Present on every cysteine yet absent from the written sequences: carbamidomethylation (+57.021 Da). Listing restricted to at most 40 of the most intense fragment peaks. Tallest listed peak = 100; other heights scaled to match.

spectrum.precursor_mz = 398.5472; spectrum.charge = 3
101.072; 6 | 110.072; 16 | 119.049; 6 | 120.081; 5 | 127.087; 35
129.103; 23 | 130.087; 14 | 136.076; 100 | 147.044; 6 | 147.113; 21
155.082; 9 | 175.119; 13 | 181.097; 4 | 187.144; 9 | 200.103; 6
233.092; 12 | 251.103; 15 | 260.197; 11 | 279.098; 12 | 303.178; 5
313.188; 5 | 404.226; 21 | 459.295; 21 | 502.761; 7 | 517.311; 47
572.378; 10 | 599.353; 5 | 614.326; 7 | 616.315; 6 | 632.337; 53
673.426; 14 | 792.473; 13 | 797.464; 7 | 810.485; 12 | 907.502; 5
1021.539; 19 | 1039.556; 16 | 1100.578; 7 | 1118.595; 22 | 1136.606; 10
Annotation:
  101.072 Imm-Q
  110.072 Imm-H
  127.087 a2
  129.103 y1-H2O
  130.087 y1-NH3
  147.113 y1
  155.082 b2
  260.197 y2
  313.188 internal IAQ
  459.295 y4
  572.378 y5
  673.426 y6
  792.473 y7-H2O
  810.485 y7
  907.502 y8-H2O
  1021.539 y9-H2O
  1039.556 y9
  1118.595 y10-H2O
  1136.606 y10
Call: GPNDHTIAQLK
Chance of being right: 99%
Chemical formula: C51H84N16O17
Precursor error: -0.2 ppm
Bond coverage: 8 of 10
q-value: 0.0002
Measured neutral mass: 1192.620 Da
Residues whose order the peaks leave open: N3-D4, A8-Q9

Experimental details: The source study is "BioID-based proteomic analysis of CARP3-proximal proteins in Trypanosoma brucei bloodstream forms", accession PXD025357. The specimen is from Trypanosoma brucei. Conditions of this sample: material: cells; time: bloodstream form. Protein digestion was performed with trypsin. The measurements were made on Q Exactive. Charge deconvolution was applied to those fragments whose charge was readable.